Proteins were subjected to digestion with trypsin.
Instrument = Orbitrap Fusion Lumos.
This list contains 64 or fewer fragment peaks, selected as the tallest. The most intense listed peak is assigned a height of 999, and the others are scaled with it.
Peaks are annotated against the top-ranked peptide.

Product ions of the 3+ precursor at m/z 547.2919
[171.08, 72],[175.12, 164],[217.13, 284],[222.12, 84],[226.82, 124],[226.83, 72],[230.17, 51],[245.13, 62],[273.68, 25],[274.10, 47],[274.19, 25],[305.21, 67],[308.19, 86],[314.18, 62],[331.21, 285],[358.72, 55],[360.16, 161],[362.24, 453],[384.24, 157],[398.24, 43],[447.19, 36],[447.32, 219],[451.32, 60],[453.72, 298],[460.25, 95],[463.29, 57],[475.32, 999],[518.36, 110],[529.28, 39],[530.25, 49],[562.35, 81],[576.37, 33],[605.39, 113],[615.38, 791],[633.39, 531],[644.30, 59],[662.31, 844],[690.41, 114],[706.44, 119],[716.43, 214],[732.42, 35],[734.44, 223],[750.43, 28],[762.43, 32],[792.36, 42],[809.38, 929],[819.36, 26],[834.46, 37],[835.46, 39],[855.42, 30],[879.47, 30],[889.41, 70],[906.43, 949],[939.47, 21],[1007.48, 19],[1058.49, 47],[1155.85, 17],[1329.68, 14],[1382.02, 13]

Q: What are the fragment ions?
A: y1 +R at 175.12 | y2 +V at 274.19 | y3 +G at 331.21 | y4 +E at 460.25 | y6 +DS at 662.31 | y7 +F at 809.38 | y8 +P at 906.43 | y8^2+ at 453.72 | y9 +T at 1007.48 | b1 +(+304.21)-G at 362.24 | b2 +L at 475.32 | b4 +AS at 633.39 | b5 +T at 734.44 | y3-NH3 at 314.18 | y5-H2O at 529.28 | y5-NH3 at 530.25 | y6-H2O at 644.30 | y8-NH3 at 889.41 | b4-H2O at 615.38 | b5-H2O at 716.43 | a2 at 447.32 | a3 at 518.36 | a4 at 605.39 | a5 at 706.44 | internal-PF-CO at 217.13 | internal-PF at 245.13 | internal-SEG at 274.10 | internal-PFD at 360.16 | internal-PFDS at 447.19 | intact tag at 305.21

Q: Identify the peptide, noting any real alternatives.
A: (+304.21)-GLASTPFDSEGVR
Chance of being right: 99%
Also possible: none in contention

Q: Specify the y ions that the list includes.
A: y1, y2, y3, y4, y6, y7, y8 and y9.

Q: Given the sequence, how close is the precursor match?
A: The error is 0.0 ppm relative to the theoretical m/z of 547.2919.

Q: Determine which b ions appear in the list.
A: b1, b2, b4 and b5.